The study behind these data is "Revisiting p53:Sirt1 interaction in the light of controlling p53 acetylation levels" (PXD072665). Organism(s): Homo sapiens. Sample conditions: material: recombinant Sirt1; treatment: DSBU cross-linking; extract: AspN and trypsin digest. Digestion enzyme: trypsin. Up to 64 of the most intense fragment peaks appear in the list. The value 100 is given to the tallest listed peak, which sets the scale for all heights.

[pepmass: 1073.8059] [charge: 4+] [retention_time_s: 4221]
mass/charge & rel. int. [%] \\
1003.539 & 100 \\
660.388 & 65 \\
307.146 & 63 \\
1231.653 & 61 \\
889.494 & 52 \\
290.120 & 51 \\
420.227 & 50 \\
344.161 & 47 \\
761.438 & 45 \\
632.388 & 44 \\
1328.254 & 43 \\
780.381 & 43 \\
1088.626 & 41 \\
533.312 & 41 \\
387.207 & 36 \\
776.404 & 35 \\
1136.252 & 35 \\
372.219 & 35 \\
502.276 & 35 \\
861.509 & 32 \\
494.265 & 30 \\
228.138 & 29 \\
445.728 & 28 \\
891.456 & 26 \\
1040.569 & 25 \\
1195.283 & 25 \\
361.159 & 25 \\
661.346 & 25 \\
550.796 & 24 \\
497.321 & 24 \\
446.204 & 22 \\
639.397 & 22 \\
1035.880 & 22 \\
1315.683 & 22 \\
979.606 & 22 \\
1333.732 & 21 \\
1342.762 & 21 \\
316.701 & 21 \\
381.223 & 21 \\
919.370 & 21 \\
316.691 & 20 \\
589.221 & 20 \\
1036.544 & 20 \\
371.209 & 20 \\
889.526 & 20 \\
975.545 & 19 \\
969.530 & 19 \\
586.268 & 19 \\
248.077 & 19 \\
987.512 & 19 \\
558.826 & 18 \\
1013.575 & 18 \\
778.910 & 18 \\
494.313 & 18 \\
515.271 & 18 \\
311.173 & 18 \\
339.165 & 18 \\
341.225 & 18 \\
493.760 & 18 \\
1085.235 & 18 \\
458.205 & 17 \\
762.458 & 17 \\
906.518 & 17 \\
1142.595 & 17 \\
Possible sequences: {"LLRNYTQNIDTLEQVAGIQRIIQC[Carbamidomethyl]HGSFATASC[Carbamidomethyl]LIC[Carbamidomethyl]K": 0.90}
Calculated mass: 4291.1664 Da; Error: +6.5 ppm; Bonds covered: 11 of 36; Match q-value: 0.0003
Interpreted peaks: 228.138 (NI internal); 290.120 (y(2)-NH3); 307.146 (y(2)); 344.161 (TQN internal); 361.159 (SC[Carbamidomethyl]L internal); 372.219 (b(6)-H2O^2); 381.223 (b(6)^2); 387.207 (C[Carbamidomethyl]LI internal); 420.227 (y(3)); 493.760 (b(8)-NH3^2); 497.321 (b(4)); 502.276 (b(8)^2); 515.271 (IIQC[Carbamidomethyl] internal); 533.312 (y(4)); 632.388 (a(5)); 660.388 (b(5)); 761.438 (b(6)); 778.910 (b(13)-H2O^2); 780.381 (y(6)); 889.494 (b(7)); 975.545 (a(8)); 987.512 (y(26)^3); 1003.539 (b(8)); 1231.653 (b(10)); 1315.683 (b(11)-NH3)